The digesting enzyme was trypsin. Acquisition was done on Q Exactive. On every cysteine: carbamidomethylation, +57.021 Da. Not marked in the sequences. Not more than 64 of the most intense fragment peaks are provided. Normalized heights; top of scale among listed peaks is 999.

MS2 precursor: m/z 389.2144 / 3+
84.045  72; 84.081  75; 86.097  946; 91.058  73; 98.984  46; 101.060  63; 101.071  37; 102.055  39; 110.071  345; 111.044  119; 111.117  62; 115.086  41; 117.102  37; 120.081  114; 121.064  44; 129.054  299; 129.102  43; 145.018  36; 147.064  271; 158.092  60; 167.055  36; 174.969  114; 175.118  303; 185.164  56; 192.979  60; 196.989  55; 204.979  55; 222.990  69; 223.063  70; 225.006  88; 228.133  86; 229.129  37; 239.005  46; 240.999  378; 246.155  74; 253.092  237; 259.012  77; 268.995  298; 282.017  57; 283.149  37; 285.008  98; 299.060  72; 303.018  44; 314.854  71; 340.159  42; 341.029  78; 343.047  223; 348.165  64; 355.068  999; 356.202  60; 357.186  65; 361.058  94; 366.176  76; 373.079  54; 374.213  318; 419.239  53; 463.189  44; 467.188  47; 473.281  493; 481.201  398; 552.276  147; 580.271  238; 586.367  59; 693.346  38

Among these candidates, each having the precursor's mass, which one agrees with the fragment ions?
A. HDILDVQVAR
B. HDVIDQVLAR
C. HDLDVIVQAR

Choice C, HDLDVIVQAR.

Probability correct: 99%
Peaks accounted for: 84.045: immonium Q-NH3, 86.097: immonium L/I, 101.071: immonium Q, 110.071: immonium H, 158.092: y1-NH3, 175.118: y1, 228.133: internal VQ, 229.129: y2-NH3, 246.155: y2, 253.092: b2, 348.165: b3-H2O, 356.202: y3-H2O, 357.186: y3-NH3, 366.176: b3, 374.213: y3, 463.189: b4-H2O, 473.281: y4, 481.201: b4, 552.276: a5, 580.271: b5, 586.367: y5, 693.346: b6